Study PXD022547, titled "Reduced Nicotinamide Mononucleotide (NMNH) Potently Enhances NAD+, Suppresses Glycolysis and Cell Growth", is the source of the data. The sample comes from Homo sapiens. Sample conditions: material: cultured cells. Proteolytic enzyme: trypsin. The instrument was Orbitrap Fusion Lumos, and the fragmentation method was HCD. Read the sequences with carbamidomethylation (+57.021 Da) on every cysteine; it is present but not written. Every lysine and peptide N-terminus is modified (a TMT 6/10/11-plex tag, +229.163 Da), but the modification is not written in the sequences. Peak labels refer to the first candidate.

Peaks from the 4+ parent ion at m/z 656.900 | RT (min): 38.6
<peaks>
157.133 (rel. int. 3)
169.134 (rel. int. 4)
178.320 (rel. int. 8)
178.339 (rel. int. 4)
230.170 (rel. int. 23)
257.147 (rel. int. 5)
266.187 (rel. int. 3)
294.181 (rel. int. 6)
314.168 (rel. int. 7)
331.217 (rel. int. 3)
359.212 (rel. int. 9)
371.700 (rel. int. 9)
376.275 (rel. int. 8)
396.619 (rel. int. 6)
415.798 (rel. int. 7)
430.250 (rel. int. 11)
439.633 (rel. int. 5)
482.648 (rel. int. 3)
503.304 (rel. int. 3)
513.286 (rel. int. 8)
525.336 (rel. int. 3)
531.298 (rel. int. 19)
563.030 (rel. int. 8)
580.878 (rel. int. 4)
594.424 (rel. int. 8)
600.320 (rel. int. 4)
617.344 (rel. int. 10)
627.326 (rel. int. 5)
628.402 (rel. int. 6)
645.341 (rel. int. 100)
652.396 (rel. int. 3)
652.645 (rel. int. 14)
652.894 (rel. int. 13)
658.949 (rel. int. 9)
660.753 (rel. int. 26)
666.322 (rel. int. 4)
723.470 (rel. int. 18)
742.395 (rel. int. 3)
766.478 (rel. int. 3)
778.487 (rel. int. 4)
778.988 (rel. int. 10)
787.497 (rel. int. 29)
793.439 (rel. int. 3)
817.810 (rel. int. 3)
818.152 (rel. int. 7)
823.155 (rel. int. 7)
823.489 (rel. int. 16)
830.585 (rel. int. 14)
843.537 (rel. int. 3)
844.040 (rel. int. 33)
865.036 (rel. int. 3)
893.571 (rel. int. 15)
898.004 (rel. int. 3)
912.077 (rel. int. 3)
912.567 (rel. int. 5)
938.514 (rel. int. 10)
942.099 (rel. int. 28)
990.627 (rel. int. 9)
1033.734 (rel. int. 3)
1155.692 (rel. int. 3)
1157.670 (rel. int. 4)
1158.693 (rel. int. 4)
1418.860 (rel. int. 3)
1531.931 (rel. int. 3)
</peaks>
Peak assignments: b4 = 645.341; y8++ = 844.040; y7++ = 787.497; y10++ = 942.099; y11+++ = 660.753; cleaved tag = 230.170; b3 = 531.298; y6++ = 723.470; y9++ = 893.571; precursor-NH3++++ = 652.645; y3 = 830.585; precursor-NH3++++ M+1 = 652.894; b2 = 430.250; b7 = 938.514; a4 = 617.344; y7-NH3++ = 778.988; b1 = 359.212; y5++ = 658.949; y11++ = 990.627; y8+++ = 563.030; b3-H2O = 513.286; y4++ = 594.424; y1 = 376.275; y3++ = 415.798; y10+++ = 628.402; int. PPV = 294.181; y4+++ = 396.619; b4-H2O = 627.326; y5+++ = 439.633; y7-H2O++ = 778.487; b5 = 742.395; precursor-H2O++++ = 652.396; y6+++ = 482.648; a1 = 331.217; b12++ = 898.004; y7+++ = 525.336; a3 = 503.304
Possible sequences: {"EATNPPVIQEEKPKK": "99%"}
Formula: C107[13C]16H206N24[15N]4O33; Theoretical neutral mass: 2623.5720 Da; Matched intensity: 80%; Bond coverage: 13 of 14; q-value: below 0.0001; Source protein: Protein disulfide-isomerase A3 (PDIA3, P30101); Organism: Homo sapiens